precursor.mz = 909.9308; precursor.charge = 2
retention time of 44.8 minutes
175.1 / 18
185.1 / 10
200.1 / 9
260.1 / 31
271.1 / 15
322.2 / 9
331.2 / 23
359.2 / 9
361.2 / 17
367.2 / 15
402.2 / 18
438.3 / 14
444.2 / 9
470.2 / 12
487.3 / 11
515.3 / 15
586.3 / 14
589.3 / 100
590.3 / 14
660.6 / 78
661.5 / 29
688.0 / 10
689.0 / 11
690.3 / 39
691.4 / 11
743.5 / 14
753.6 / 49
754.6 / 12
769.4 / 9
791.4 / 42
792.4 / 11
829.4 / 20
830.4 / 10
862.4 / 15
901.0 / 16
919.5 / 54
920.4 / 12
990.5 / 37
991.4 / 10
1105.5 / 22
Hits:
#1 LAMQAAQDAGATTPMGER - 99%
Modifications: none
Matched intensity: 60%
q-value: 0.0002
Neutral mass: 1817.847 Da
Residues the ladder does not order: L1-A2, M3-Q4, P14-M15, G16-E17
Fragment ions: 589.3 y(5), 919.5 y(9), 791.4 y(7), 690.3 y(6), 990.5 y(10), 1105.5 y(11), 829.4 b(8), 175.1 y(1), 361.2 y(3), 901.0 precursor-H2O^2, 862.4 y(8), 515.3 b(5), 586.3 b(6), 590.3 y(5) iso1, 743.5 y(15)-H2O^2, 920.4 y(9) iso1, 487.3 a(5), 691.4 y(6) iso1, 792.4 y(7) iso1, 185.1 b(2), 830.4 b(8) iso1, 991.4 y(10) iso1, 444.2 b(4)

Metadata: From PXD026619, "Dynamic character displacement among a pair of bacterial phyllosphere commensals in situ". The study covers Rhizobium sp. Leaf68 and Sphingomonas sp. Leaf257. Digestion was done with trypsin. Fragmentation was carried out by HCD, with Orbitrap Fusion as the instrument. Fragment masses are of low resolution, good to about 0.5 m/z.